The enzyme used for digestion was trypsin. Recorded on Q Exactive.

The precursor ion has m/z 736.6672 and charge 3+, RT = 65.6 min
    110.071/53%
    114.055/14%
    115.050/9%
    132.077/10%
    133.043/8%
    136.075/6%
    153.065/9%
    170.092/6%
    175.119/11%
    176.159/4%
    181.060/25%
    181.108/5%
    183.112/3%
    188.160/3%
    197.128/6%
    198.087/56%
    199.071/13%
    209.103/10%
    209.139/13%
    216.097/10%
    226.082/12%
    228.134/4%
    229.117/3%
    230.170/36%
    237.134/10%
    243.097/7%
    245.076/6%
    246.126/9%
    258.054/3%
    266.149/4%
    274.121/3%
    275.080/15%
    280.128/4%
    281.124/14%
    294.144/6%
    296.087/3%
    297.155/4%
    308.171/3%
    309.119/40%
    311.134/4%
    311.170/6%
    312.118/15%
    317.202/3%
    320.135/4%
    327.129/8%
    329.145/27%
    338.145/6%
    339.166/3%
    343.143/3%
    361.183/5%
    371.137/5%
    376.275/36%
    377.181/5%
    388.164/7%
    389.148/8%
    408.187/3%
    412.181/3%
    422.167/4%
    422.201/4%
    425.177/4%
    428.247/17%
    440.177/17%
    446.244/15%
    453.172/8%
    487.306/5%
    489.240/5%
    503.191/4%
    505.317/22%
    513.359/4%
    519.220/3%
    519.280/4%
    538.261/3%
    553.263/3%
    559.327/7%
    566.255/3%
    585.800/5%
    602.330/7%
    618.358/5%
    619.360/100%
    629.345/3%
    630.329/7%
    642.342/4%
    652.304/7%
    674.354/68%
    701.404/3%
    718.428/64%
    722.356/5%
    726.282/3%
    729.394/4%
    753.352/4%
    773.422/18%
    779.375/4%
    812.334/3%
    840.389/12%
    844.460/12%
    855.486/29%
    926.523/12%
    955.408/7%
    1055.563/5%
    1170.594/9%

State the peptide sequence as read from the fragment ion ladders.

A precursor at m/z 736.6672 with charge 3+ means a neutral mass of 2206.980 Da.

y ions, from the C-terminus, starting at water plus a proton (19.018):
y1 376.275: +357.257 = K(+229.16)
y2 505.317: +129.042 = E
y3 619.360: +114.043 = N
y4 718.428: +99.068 = V
y5 855.486: +137.058 = H
y6 926.523: +71.037 = A
y7 1055.563: +129.040 = E
y8 1170.594: +115.031 = D
What remains between the final y ion and the whole peptide (MH+)? 1037.39 = a gap (residues unknown)

The b-ion series, read from the N-terminus, with a start of 1.007 (one proton):
b1 114.055: +113.048 = A with the terminal +42.01
b2 243.097: +129.042 = E

b 243.097 plus y 1170.594 differs from the neutral mass plus two protons by 795.30 = a gap (residues unknown)

Putting the steps together: [Acetyl]-AE<gap 795.30>DEAHVNEK[TMT6plex]. This is not a full sequence.

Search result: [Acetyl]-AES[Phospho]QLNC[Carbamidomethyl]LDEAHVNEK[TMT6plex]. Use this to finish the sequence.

Gap 795.30 -> S[Phospho]QLNC[Carbamidomethyl]L (795.299)
The peptide's calculated mass is 2206.977 Da.

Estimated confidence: 99%
Peak labels:
* 376.275 = y1+
* 505.317 = y2+
* 619.360 = y3+
* 718.428 = y4+
* 855.486 = y5+
* 428.247 = y5++
* 926.523 = y6+
* 1055.563 = y7+
* 1170.594 = y8+
* 585.800 = y8++
* 642.342 = y9++
* 722.356 = y10++
* 779.375 = y11++
* 114.055 = b1+
* 243.097 = b2+
* 487.306 = y2-H2O+
* 602.330 = y3-NH3+
* 701.404 = y4-NH3+
* 519.280 = y7-H2O++
* 312.118 = b3-H3PO4+
* 440.177 = b4-H3PO4+
* 553.263 = b5-H3PO4+
* 308.171 = internal AHV
* 320.135 = internal EAH-H2O
* 338.145 = internal EAH
* 388.164 = internal LNC[Carbamidomethyl]
* 389.148 = internal C[Carbamidomethyl]LD
* 453.172 = internal DEAH
* 503.191 = internal NC[Carbamidomethyl]LD
* 110.071 = imm(H)
* 133.043 = imm(C(cam))
* 230.170 = cleaved tag